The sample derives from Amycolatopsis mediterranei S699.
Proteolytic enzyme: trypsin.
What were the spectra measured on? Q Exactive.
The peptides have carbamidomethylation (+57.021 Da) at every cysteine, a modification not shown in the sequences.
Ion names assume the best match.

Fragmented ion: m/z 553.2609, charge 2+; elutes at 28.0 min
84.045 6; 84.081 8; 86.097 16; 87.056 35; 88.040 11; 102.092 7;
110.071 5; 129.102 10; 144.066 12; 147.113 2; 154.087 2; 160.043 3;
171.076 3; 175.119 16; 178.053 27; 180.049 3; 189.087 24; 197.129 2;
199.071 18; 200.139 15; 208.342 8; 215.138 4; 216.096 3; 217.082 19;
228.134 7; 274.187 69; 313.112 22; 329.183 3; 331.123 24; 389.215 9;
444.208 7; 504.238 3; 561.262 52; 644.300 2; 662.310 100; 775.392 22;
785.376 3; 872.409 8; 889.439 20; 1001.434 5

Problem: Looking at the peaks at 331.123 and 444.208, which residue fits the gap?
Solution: Between the peaks lies a gap of 113.085, matching leucine or isoleucine (L/I), for which the residue mass is 113.084.

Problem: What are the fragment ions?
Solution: y1 175.119, y2 274.187, y3 389.215, y4 504.238, y5 561.262, y6 662.310, y7 775.392, y8 889.439, b2 217.082, b3 331.123, b4 444.208, y6-H2O 644.300, y8-NH3 872.409, b2-H2O 199.071, b3-H2O 313.112, a1 88.040, a2 189.087, int LT-H2O 197.129, int NL-CO 200.139, int LT 215.138, int TN 216.096, int NL 228.134, int TNL 329.183, imm. L/I 86.097, imm. N 87.056

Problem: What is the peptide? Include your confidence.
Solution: DTNLTGDDVR - 99%

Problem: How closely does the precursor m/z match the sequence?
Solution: The calculated m/z equals 553.2596; accordingly, the error equals +2.3 ppm.

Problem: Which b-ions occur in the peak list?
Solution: b2, b3 and b4.